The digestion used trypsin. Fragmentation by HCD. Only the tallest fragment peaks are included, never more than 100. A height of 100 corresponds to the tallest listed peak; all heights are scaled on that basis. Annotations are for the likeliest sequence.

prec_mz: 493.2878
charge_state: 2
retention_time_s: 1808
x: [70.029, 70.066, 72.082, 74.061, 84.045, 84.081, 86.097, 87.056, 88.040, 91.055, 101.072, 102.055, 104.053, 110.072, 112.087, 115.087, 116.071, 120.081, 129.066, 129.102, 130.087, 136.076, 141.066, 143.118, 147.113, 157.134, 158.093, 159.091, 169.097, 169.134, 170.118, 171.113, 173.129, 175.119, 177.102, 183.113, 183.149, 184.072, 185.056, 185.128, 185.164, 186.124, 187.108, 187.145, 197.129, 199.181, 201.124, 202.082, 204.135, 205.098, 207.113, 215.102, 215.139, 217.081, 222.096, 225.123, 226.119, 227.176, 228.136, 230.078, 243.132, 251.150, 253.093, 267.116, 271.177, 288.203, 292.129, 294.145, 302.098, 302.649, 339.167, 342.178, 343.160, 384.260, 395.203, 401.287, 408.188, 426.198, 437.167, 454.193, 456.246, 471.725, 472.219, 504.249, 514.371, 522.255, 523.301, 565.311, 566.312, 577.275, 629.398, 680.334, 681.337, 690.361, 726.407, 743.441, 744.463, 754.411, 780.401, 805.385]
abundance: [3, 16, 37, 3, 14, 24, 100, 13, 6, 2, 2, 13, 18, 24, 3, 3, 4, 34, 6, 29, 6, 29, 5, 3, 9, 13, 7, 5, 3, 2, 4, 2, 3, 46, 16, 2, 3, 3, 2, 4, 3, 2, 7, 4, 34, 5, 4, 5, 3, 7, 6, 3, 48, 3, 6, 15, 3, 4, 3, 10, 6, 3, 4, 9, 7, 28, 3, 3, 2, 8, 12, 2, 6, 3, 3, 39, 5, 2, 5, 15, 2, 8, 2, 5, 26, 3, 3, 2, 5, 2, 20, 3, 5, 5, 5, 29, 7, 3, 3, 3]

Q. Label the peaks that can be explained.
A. 175.119 y1 +R, 288.203 y2 +L, 401.287 y3 +I, 514.371 y4 +I, 629.398 y5 +D, 743.441 y6 +N, 243.132 b2 +EL, 158.093 y1-17, 271.177 y2-17, 384.260 y3-17, 225.123 b2-18, 339.167 b3-18, 454.193 b4-18, 102.055 a1, 215.139 a2, 199.181 int(II-28), 202.082 int(ND-28), 227.176 int(II), 228.136 int(LN), 230.078 int(ND), 343.160 int(LND), 456.246 int(LNDI), 84.045 immonium E-18, 86.097 immonium L/I, 87.056 immonium N, 88.040 immonium D, 112.087 immonium R-17

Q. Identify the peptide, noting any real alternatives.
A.
* ELNDIILR - very strong, 99%

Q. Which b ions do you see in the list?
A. b2.